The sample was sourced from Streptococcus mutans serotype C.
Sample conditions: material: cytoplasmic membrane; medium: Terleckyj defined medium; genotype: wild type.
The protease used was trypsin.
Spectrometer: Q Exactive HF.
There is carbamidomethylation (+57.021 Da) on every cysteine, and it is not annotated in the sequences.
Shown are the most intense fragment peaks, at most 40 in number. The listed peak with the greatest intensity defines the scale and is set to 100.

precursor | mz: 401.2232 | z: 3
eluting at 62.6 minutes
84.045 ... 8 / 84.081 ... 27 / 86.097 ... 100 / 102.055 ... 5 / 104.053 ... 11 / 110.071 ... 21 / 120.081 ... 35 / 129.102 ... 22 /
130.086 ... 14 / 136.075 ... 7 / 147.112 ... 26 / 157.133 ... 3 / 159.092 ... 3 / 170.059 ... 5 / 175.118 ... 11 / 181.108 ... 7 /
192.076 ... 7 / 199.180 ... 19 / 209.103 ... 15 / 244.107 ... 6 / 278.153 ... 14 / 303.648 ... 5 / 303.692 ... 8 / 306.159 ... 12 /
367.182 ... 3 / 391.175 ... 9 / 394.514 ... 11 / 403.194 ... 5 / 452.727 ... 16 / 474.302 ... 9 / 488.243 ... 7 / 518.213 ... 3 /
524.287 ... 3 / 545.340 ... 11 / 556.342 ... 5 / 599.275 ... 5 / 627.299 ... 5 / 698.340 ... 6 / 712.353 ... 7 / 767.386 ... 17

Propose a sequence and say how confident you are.
LIAHGWFVMK 99%

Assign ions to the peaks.
y1 +K (147.112); y2 +M (278.153); y4 +FV (524.287); y6 +GW (767.386); y7^2+ +H (452.727); y8^2+ +A (488.243); y1-18 (129.102); y1-17 (130.086); a2 (199.180); AH-28 internal (181.108); AH internal (209.103); GW internal (244.107); GWF internal (391.175); imm. K-17 (84.081); imm. L/I (86.097); imm. M (104.053); imm. H (110.071); imm. F (120.081); imm. W (159.092)